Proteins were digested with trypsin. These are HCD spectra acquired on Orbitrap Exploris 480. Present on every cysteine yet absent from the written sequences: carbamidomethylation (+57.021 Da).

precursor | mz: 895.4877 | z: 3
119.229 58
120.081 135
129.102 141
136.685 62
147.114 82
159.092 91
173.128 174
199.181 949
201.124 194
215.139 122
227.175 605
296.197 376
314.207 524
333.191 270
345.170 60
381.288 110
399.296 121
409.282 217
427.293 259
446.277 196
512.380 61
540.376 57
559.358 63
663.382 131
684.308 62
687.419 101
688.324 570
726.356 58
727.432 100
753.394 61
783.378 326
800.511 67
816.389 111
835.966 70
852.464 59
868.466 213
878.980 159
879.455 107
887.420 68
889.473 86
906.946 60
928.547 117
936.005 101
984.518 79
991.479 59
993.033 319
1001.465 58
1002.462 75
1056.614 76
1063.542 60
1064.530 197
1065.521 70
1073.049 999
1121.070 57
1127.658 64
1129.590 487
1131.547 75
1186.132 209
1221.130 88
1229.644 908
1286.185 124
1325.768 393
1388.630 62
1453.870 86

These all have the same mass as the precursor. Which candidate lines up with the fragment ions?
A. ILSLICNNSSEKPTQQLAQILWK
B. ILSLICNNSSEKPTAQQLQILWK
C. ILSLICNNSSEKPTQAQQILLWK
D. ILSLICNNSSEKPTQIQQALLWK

Which one? B, ILSLICNNSSEKPTAQQLQILWK.

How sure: 0.99
Marked peaks:
147.114	y1 +K
333.191	y2 +W
446.277	y3 +L
559.358	y4 +I
687.419	y5 +Q
800.511	y6 +L
928.547	y7 +Q
1056.614	y8 +Q
1127.658	y9 +A
1325.768	y11 +PT
663.382	y11^2+
1453.870	y12 +K
727.432	y12^2+
878.980	y15^2+ +SSE
936.005	y16^2+ +N
993.033	y17^2+ +N
1073.049	y18^2+ +C
1129.590	y19^2+ +I
1186.132	y20^2+ +L
1229.644	y21^2+ +S
1286.185	y22^2+ +L
227.175	b2 +IL
314.207	b3 +S
427.293	b4 +L
540.376	b5 +I
1063.542	b19^2+
129.102	y1-H2O
984.518	y17-NH3^2+
1064.530	y18-NH3^2+
1121.070	y19-NH3^2+
1221.130	y21-NH3^2+
296.197	b3-H2O
409.282	b4-H2O
199.181	a2
399.296	a4
512.380	a5
889.473	precursor-H2O^3+
173.128	int(LS-CO)
201.124	int(LS)
159.092	immonium W
Probably co-isolated: EIENYPHFFLDFENAQPTEGER, charge 3, m/z 894.74; its peaks: y6 688.324, y7 816.389, y8 887.420, y9 1001.465